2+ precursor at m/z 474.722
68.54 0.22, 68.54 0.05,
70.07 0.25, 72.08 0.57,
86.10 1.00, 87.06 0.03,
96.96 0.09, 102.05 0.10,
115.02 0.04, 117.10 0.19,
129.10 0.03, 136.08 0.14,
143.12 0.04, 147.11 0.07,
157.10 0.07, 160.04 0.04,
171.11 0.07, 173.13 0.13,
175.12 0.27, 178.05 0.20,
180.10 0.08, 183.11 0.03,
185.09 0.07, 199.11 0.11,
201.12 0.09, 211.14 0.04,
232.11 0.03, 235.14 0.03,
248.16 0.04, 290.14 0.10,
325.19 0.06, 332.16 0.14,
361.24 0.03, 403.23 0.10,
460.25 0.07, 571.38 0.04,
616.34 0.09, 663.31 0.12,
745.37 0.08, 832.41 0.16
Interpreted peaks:
ion	m/z
y1 +R	175.12
y2 +D	290.14
y5 +PFE	663.31
y5(2+)	332.16
b2 +TP	199.11
a2	171.11
imm. P	70.07
imm. E	102.05
Putative peptide: TPSPFEDR 98%
Chemical formula: C41H61N11O15; Monoisotopic mass: 947.4349 Da; Matched intensity: 23%; Bonds covered: 4 of 7

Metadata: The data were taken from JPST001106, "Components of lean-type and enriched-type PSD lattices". Experimental condition: organism: Rattus norvegicus. Proteins were cut into peptides with trypsin. Fragmentation by HCD; spectra measured on Q Exactive.